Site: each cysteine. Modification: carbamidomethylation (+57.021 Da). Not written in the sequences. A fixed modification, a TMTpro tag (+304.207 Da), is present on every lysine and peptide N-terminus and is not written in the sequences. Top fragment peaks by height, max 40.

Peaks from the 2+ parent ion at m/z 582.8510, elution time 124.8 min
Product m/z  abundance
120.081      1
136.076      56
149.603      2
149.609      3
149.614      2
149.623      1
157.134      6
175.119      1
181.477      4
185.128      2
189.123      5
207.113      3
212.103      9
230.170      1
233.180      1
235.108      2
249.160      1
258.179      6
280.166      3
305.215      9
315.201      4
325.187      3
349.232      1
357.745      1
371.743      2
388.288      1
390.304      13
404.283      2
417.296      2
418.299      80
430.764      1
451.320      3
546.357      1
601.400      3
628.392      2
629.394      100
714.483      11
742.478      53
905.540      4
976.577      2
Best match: IPNIYAIG - 0.95
Modified residues: only the fixed ones
Monoisotopic mass: 1163.6875 Da
Share of listed intensity explained: 88%
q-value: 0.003
Specificity: one end was not made by the enzyme
Matched peaks:
136.076,imm. Y
157.134,int. AI-CO
185.128,int. AI
189.123,y2
207.113,int. YA-CO
212.103,int. PN
235.108,int. YA
305.215,tag ion
325.187,int. PNI
390.304,a1
418.299,b1
601.400,a3
629.394,b3
714.483,a4
742.478,b4
905.540,b5
976.577,b6

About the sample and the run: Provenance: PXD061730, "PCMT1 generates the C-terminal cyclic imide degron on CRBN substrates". Organisms in this study: Homo sapiens and Mus musculus. Conditions of this sample: run type: fraction series; material: hippocampus; tmt channels: wild type and Crbn knockout mice (4 each); fraction: 14. Cleaved with trypsin. Instrument = Orbitrap Eclipse; fragmentation = HCD.